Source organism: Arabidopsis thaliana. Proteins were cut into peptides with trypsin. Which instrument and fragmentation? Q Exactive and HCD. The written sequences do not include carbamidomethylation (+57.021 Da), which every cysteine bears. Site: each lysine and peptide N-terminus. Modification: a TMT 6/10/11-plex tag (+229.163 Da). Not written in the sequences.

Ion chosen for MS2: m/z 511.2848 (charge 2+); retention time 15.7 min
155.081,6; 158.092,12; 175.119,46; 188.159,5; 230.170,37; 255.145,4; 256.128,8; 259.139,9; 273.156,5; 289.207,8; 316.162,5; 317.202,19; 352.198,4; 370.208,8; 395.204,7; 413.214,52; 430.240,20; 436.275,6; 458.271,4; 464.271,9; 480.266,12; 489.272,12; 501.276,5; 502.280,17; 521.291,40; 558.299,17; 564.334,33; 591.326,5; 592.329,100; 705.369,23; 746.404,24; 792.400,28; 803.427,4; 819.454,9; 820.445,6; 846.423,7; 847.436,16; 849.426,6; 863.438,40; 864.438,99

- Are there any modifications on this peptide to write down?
  Modifications to report: none.

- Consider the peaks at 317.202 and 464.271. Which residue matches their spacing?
  The residue matching the gap of 147.069 is phenylalanine (F), residue mass 147.068.

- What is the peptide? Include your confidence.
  {"SFGAPGTR": 0.99}

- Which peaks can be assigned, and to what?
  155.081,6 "internal PG"; 158.092,12 "y1-NH3"; 175.119,46 "y1"; 188.159,5 "?"; 230.170,37 "intact tag"; 255.145,4 "?"; 256.128,8 "internal PGT"; 259.139,9 "y2-NH3"; 273.156,5 "?"; 289.207,8 "a1"; 316.162,5 "y3-NH3"; 317.202,19 "b1"; 352.198,4 "?"; 370.208,8 "?"; 395.204,7 "?"; 413.214,52 "y4-NH3"; 430.240,20 "y4"; 436.275,6 "a2"; 458.271,4 "?"; 464.271,9 "b2"; 480.266,12 "?"; 489.272,12 "?"; 501.276,5 "y5"; 502.280,17 "precursor-H2O^2+"; 521.291,40 "b3"; 558.299,17 "y6"; 564.334,33 "a4"; 591.326,5 "?"; 592.329,100 "b4"; 705.369,23 "y7"; 746.404,24 "b6"; 792.400,28 "?"; 803.427,4 "?"; 819.454,9 "?"; 820.445,6 "?"; 846.423,7 "?"; 847.436,16 "?"; 849.426,6 "?"; 863.438,40 "?"; 864.438,99 "?"

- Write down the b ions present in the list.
  b1, b2, b3, b4 and b6.